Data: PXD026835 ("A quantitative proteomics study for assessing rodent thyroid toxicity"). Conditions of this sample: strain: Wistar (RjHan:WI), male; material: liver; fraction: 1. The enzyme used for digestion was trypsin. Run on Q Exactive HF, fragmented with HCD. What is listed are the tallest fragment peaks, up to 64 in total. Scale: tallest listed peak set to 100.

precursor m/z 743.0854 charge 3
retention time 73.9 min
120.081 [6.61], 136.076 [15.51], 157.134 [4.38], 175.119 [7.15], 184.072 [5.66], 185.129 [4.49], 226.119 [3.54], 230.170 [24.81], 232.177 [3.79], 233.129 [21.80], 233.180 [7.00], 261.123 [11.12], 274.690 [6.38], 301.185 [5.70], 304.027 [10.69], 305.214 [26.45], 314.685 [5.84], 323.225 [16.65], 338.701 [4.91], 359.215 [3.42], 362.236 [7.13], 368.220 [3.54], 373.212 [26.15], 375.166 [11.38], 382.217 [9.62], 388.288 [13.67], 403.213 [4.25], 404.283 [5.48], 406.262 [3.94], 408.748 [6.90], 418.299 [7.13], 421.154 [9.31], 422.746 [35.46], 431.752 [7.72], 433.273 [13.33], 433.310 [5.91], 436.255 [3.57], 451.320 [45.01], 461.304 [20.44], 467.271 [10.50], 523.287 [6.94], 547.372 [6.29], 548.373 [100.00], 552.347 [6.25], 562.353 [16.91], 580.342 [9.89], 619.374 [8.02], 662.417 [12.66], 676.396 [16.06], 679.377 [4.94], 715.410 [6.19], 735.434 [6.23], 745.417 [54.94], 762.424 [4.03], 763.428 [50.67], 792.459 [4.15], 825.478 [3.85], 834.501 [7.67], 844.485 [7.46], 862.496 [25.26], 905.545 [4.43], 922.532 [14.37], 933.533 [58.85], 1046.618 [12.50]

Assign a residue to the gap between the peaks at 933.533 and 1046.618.
That is a gap of 113.085, so it matches leucine or isoleucine (L/I) (residue mass 113.084).

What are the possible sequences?
[+304.2071]-GVTGGSVAIVC[+57.0215]PYNPK[+304.2071] [confident]

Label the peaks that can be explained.
548.37 is y2; 933.53 is b8; 745.42 is b6-H2O; 763.43 is b6; 451.32 is y1; 305.21 is whole tag; 862.50 is b7; 233.13 is internal PY-CO; 461.30 is b2; 562.35 is b3; 676.40 is b5; 136.08 is Y immonium; 922.53 is y5; 662.42 is y3; 1046.62 is b9; 375.17 is internal PYN; 261.12 is internal PY; 421.15 is internal C[+57.0215]PY; 619.37 is b4; 834.50 is a7; 844.49 is b7-H2O; 362.24 is b1; 274.69 is y2^2+; 735.43 is a6; 433.31 is a2; 185.13 is internal AI; 157.13 is internal AI-CO; 825.48 is y4

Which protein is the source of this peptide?
Polymeric immunoglobulin receptor (Pigr, P15083), residues 360 to 375.